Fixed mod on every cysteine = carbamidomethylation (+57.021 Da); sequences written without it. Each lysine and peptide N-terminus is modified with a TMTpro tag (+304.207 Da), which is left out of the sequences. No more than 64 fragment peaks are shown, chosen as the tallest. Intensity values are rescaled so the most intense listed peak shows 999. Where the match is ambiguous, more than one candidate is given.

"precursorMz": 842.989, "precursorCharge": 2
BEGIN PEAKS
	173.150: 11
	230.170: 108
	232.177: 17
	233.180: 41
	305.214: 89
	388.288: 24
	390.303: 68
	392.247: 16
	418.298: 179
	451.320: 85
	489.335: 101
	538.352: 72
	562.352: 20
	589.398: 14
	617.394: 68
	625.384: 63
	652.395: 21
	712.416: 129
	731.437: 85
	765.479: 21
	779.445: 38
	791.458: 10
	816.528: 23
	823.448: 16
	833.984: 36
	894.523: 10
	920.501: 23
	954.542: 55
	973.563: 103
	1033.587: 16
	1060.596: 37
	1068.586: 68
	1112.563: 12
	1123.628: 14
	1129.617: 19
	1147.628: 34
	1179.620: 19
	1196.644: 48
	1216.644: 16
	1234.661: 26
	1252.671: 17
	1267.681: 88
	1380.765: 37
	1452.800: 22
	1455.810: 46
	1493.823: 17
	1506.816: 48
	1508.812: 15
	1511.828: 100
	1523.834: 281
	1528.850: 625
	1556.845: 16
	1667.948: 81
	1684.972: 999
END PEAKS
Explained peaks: [(451.320, "y1 +K"), (538.352, "y2 +S"), (652.395, "y3 +N"), (765.479, "y4 +L"), (894.523, "y5 +E"), (1123.628, "y8 +GTA"), (392.247, "b1 +S"), (562.352, "b3 +GL"), (791.458, "b6 +GTA"), (920.501, "b7 +E"), (1033.587, "b8 +L"), (1147.628, "b9 +N"), (1234.661, "b10 +S"), (1129.617, "b9-H2O"), (1216.644, "b10-H2O"), (833.984, "parent-H2O++"), (1684.972, "parent"), (305.214, "intact tag")]
Peptide: SGLGTAELNSK
Probability correct: 90%
Molecular formula: C60[13C]14H127N15[15N]4O24
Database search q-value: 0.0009
Taxon: Python bivittatus
Observed mass: 1683.963 Da
Stretches of unproven order: G2-L3, G4-A6
Further peaks fit a co-eluting peptide: LAQNLESSSK/2 at m/z 842.99, with b2 489.335, b3 617.394, y3 625.384, y4 712.416, b4 731.437, y6 954.542, b6 973.563, b7 1060.596, y7 1068.586, y8 1196.644, y9 1267.681

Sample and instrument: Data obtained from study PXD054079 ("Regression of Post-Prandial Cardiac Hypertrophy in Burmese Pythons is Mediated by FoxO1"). The sample originates from Python bivittatus. Proteolytic enzyme: trypsin. The mass spectrometer used for acquisition was Q Exactive HF-X. Peaks come from MaxQuant's processed lists, in which most multiply charged fragments are given as 1+.